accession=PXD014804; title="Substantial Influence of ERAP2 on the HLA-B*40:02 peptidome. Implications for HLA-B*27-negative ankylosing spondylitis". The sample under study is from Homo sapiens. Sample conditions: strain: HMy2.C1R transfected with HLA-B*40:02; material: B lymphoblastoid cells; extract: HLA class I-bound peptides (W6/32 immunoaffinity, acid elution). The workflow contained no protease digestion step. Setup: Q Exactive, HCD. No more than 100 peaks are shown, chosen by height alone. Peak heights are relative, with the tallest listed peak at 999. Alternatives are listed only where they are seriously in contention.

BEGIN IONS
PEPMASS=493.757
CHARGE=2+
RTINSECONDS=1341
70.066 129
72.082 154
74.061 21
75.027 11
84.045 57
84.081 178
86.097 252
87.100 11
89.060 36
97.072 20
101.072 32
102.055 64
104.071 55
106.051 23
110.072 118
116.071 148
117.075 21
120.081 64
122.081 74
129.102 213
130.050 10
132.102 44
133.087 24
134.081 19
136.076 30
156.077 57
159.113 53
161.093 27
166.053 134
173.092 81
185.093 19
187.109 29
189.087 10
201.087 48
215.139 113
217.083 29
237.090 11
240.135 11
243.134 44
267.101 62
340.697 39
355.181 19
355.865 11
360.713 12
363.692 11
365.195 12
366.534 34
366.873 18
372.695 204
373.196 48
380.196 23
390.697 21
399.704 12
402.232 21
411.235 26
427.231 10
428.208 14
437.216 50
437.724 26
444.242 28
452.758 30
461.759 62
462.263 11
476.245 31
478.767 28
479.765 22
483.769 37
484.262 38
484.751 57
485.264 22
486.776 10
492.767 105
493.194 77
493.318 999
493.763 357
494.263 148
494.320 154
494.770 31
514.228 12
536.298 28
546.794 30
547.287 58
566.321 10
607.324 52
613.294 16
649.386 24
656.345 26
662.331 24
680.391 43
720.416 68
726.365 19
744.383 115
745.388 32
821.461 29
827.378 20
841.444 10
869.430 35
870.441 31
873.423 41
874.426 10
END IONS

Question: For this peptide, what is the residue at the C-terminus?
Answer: Methionine (M)

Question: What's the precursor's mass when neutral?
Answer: The value is 985.499 Da, the product of (m/z − 1.00728) and 2.

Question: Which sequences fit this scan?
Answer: LEHRIATM[+15.9949]
Conf.: 99%

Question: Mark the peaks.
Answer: 74.06 = imm(T), 84.05 = imm(E-H2O), 86.10 = imm(L/I), 87.10 = imm(L/I) isotope, 102.06 = imm(E), 110.07 = imm(H), 166.05 = y1, 215.14 = a2, 243.13 = b2, 267.10 = y2, 340.70 = y6-CH4SO^2, 360.71 = b6^2, 363.69 = y6-H2O^2, 372.70 = y6^2, 373.20 = y6^2 isotope, 380.20 = b3, 402.23 = b7-H2O^2, 411.24 = b7^2, 428.21 = y7-H2O^2, 437.22 = y7^2, 461.76 = p-CH4SO^2, 462.26 = p-CH4SO^2 isotope, 484.75 = p-H2O^2, 536.30 = b4, 607.32 = y5, 720.42 = b6, 726.37 = y6-H2O, 744.38 = y6, 745.39 = y6 isotope, 821.46 = b7, 873.42 = y7, 874.43 = y7 isotope

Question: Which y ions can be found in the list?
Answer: y1, y2, y5, y6 and y7.